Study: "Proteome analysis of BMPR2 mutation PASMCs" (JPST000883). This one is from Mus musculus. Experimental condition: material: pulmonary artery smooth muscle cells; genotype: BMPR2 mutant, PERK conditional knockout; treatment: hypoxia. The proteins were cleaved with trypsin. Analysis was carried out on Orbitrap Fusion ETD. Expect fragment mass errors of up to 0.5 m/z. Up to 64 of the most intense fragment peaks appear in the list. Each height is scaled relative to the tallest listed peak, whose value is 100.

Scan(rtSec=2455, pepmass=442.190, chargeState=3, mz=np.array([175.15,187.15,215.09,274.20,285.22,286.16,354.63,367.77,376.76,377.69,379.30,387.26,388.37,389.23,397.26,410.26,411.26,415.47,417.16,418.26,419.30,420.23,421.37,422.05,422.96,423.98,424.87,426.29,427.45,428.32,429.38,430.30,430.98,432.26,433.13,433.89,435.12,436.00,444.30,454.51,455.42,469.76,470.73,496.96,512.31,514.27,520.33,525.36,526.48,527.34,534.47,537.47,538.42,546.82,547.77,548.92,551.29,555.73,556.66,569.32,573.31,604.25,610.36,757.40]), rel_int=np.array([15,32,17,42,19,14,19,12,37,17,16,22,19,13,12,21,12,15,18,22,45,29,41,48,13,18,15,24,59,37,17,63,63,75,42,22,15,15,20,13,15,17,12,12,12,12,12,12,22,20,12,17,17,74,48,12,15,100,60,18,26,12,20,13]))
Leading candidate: WQEEYNGGEGR - high
Monoisotopic mass: 1323.5480 Da
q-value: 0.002
Source protein: Receptor-type tyrosine-protein phosphatase mu (Ptprm, P28828)
Position in protein: 1374-1384
Observed mass: 1323.548 Da
Order taken from the database: W1-E3, Y5-G7, G8-G10
Peak labels: 175.15 y1 | 418.26 y4 | 376.76 y7^2+ | 444.30 b3 | 573.31 b4 | 454.51 b7^2+